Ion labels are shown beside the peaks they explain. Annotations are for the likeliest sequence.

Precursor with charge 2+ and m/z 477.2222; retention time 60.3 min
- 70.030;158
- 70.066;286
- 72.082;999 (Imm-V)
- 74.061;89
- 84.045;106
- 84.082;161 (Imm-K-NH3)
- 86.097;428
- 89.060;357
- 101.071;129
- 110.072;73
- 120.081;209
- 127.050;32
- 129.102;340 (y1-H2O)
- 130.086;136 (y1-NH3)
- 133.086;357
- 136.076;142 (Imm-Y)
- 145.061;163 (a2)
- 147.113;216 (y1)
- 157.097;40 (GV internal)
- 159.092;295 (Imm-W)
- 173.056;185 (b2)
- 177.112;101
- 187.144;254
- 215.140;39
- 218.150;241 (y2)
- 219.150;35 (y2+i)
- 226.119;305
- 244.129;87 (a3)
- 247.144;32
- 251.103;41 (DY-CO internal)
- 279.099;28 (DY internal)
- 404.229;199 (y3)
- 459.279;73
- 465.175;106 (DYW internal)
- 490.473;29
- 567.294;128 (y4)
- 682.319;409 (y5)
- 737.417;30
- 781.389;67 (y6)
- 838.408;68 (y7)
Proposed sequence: DGVDYWAK
Reliability: 99%
Precursor mass error: +0.8 ppm | Protein match: Bcl-2-associated transcription factor 1 (BCLAF1, Q9NYF8) | Species: Homo sapiens | Stretches of unproven order: none

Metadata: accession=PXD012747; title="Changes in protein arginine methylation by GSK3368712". Organism: Homo sapiens. The study asks how inhibiting Type I protein arginine methyltransferases with GSK3368712 changes arginine methylation in cancer cell lines. Cells were treated with DMSO, GSK3368712, the PRMT5 inhibitor GSK3203591 or both for 4 days. Methylated peptides were enriched with antibodies against monomethyl, asymmetric dimethyl and symmetric dimethyl arginine. Protein cleavage by trypsin. Fragment ions were generated by HCD.